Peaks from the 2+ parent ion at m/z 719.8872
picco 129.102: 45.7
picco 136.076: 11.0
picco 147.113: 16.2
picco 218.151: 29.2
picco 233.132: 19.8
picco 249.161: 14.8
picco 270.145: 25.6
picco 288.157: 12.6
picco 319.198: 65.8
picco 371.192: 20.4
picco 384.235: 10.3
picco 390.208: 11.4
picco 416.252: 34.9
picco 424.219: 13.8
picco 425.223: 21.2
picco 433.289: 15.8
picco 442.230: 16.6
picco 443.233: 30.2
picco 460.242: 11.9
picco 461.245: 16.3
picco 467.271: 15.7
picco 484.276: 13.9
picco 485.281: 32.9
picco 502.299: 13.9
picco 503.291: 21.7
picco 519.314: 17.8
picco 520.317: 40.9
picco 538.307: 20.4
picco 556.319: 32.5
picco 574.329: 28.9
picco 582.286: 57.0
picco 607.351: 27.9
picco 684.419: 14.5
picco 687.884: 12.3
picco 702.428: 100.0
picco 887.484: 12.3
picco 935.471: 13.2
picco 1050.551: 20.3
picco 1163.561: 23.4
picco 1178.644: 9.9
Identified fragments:
mz,ion
147.113,y1 +K
218.151,y2 +A
319.198,y3 +T
416.252,y4 +P
887.484,y8
1050.551,y9 +Y
1178.644,y10 +K
129.102,y1-H2O
233.132,a2
687.884,parent-CH4SO^2+
270.145,int PTA
371.192,int EQL
136.076,imm Y
Proposed sequence: M[Oxidation]LKYEQLTPTAK (prob. 99%)
Modifications: oxidation on M1
Theoretical neutral mass: 1437.7538 Da
Mass error: +4.2 ppm
Explained intensity: 33%
Bond coverage: 7 of 11
Source protein: Conserved hypothetical archaeal protein (MMP0091, Q6M127)
Location: 83-94
Order taken from the database: M1-L2, E5-T8

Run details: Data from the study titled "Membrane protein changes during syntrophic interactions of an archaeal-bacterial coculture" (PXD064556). The study covers Nitratidesulfovibrio vulgaris str. Hildenborough and Methanococcus maripaludis S2. Recorded for this sample: treatment: monoculture; material: whole cells; medium: CCMA medium, anaerobic, 37 °C; time: stationary phase. For digestion, trypsin was used. Instrument: Orbitrap Exploris 480, HCD.